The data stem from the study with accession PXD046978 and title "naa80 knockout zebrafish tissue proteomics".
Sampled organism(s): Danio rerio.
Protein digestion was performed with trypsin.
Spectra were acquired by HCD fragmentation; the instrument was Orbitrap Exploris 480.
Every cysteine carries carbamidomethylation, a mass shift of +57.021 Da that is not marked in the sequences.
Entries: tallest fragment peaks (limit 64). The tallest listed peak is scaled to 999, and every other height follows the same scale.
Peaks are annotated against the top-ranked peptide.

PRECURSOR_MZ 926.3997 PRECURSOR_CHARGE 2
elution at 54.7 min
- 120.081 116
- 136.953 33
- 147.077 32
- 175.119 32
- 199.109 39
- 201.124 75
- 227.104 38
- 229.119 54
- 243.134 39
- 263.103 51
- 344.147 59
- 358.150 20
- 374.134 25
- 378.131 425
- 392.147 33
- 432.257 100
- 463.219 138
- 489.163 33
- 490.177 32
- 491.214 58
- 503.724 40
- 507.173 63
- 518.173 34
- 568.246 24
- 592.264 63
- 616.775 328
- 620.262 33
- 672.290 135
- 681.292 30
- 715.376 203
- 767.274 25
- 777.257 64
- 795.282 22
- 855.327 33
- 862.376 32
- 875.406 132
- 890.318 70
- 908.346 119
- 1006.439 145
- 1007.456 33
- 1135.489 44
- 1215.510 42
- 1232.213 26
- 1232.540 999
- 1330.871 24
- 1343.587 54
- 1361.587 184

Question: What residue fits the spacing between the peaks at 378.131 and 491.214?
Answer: Gap 113.083: leucine or isoleucine (L/I), residue mass 113.084.

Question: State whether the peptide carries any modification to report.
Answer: No, there is none to report.

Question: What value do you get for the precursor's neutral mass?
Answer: (m/z − 1.00728) × 2 = 1850.785 Da.

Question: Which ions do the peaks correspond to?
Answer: 120.081 (Imm-F) | 175.119 (y_1) | 199.109 (internal-EP-CO) | 201.124 (internal-DI-CO) | 227.104 (internal-EP) | 229.119 (internal-DI) | 243.134 (internal-IE) | 263.103 (b_2) | 344.147 (internal-DDI) | 378.131 (b_3) | 432.257 (y_3) | 463.219 (a_4) | 491.214 (b_4) | 503.724 (y_8++) | 518.173 (internal-PEMC) | 568.246 (y_9++) | 592.264 (a_5) | 616.775 (y_10++) | 620.262 (b_5) | 672.290 (y_11-H2O++) | 681.292 (y_11++) | 715.376 (y_6) | 875.406 (y_7) | 1006.439 (y_8) | 1135.489 (y_9) | 1215.510 (y_10-NH3) | 1232.540 (y_10) | 1361.587 (y_11)

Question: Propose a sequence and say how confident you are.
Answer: FDDIEPEMCPADKER - almost certain, 99%

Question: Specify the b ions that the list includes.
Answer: b2, b3, b4 and b5.